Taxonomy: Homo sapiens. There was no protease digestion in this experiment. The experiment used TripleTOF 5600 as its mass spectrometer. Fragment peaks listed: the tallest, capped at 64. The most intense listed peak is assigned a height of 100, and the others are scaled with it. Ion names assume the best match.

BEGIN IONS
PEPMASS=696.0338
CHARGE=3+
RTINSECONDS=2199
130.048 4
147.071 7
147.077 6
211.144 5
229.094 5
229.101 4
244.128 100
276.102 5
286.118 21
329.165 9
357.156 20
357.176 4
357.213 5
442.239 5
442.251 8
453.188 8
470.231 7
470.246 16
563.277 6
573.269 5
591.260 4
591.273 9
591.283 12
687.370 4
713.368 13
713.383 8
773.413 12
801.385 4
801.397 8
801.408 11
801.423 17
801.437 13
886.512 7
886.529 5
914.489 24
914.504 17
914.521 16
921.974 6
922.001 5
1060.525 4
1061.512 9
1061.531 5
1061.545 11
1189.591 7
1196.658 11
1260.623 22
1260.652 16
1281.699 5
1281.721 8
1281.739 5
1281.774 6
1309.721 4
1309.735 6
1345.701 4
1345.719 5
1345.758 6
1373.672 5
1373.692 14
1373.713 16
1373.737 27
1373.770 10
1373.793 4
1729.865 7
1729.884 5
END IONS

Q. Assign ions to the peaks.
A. 147.08 is y1 +Q, 244.13 is y2 +P, 357.21 is y3 +L, 713.37 is y7, 591.27 is b5, 801.41 is b7 +PL, 914.49 is b8 +L, 1061.53 is b9 +M[Oxidation], 1189.59 is b10 +Q, 1260.62 is b11 +A, 1373.71 is b12 +L, 687.37 is b12++, 1729.87 is b16, 921.97 is b17++ +L, 130.05 is y1-NH3, 573.27 is b5-H2O, 1309.72 is b12-CH4SO, 563.28 is a5, 773.41 is a7, 886.51 is a8, 1345.72 is a12, 286.12 is int(PMG), 357.16 is int(PMGA), 470.25 is int(PMGAL)

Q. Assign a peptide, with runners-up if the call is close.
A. MRMATPLLM[Oxidation]QALPMGALPQ
Match confidence: 99%

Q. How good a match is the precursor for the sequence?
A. Error +9.0 ppm vs. calculated m/z 696.0275.

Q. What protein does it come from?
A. HLA class II histocompatibility antigen gamma chain (CD74, P04233), residues 107 to 125.

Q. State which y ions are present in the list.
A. y1, y2, y3 and y7.